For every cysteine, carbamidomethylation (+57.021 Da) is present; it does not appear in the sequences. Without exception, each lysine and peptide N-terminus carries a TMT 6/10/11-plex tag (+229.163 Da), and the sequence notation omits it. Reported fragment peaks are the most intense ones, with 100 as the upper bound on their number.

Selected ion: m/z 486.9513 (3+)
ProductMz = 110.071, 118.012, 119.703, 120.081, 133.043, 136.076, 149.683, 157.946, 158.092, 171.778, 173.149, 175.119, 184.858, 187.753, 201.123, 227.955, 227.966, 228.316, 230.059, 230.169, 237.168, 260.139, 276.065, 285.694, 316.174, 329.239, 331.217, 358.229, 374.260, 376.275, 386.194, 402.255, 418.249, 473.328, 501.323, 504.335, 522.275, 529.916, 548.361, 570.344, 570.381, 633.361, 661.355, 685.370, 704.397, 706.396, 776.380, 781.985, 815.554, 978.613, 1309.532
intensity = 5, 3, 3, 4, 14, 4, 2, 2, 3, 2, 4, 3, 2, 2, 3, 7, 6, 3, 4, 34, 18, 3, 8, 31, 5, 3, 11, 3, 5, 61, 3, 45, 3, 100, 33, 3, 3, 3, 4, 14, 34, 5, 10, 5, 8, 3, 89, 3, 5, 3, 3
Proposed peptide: TAVCDIPPK, secure, 99%
Modifications: only the fixed ones | Precursor mass error: +0.2 ppm | Intensity explained: 78% | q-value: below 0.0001 | Source protein: Tubulin beta-3 chain (betaTub60D, P08841) | Location: 357-365 | Taxon: Drosophila melanogaster | Neutral mass: 1457.832 Da
Ions assigned: 133.043 = imm. C(cam), 230.169 = tag ion, 237.168 = y2²⁺, 276.065 = int. CD, 285.694 = y3²⁺, 331.217 = b1, 374.260 = a2, 376.275 = y1, 402.255 = b2, 473.328 = y2, 501.323 = b3, 570.381 = y3, 633.361 = a4, 661.355 = b4, 776.380 = b5

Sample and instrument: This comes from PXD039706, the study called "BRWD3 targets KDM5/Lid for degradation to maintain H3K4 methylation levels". The biological source of the sample is Drosophila melanogaster. The protease used was trypsin. Setup: Orbitrap Fusion, HCD.